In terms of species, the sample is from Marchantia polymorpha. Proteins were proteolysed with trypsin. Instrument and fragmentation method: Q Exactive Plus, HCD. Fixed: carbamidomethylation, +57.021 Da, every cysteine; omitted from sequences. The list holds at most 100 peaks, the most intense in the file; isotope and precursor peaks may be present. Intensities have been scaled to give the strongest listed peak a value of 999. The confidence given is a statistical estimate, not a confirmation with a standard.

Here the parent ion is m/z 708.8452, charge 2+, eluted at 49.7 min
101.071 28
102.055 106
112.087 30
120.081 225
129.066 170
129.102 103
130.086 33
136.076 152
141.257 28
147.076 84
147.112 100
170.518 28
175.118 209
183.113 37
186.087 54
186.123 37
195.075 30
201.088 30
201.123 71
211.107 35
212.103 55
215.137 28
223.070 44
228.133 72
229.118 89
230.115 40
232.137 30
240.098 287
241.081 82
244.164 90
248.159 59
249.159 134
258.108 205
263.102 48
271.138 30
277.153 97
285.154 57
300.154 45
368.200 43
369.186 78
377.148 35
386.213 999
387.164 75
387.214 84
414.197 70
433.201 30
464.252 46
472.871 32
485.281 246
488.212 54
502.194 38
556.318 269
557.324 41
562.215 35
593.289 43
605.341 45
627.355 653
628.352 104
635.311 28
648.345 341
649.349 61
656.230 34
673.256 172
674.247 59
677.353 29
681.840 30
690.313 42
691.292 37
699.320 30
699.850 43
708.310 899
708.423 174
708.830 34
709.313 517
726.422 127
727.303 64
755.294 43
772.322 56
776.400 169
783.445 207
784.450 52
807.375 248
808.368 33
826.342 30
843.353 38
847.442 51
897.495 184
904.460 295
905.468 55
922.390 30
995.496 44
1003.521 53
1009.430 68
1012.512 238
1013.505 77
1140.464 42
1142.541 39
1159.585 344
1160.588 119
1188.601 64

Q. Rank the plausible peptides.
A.
1. EQFDNGVAAVPNR (99%)

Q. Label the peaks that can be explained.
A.
101.07	Imm-Q
102.06	a1
112.09	Imm-R-NH3
120.08	Imm-F
175.12	y1
212.10	PN internal
228.13	GVA internal
230.12	a2
240.10	b2-H2O
241.08	b2-NH3
258.11	b2
263.10	FD internal
271.14	NGV internal
368.20	y3-H2O
369.19	y3-NH3
386.21	y3
387.16	b3-H2O
387.21	y3 iso1
485.28	y4
502.19	b4-H2O
556.32	y5
557.32	y5 iso1
627.36	y6
673.26	b6-H2O
726.42	y7
772.32	b7-H2O
783.45	y8
784.45	y8 iso1
843.35	b8-H2O
897.50	y9
995.50	y10-NH3
1012.51	y10
1159.59	y11
1160.59	y11 iso1
Likely interfering peptide: VEANVGAPQVNYR/2 at m/z 708.87, with b2 229.12, b3 300.15, b4 414.20, y6 776.40, y7 847.44, y8 904.46, y11 1188.60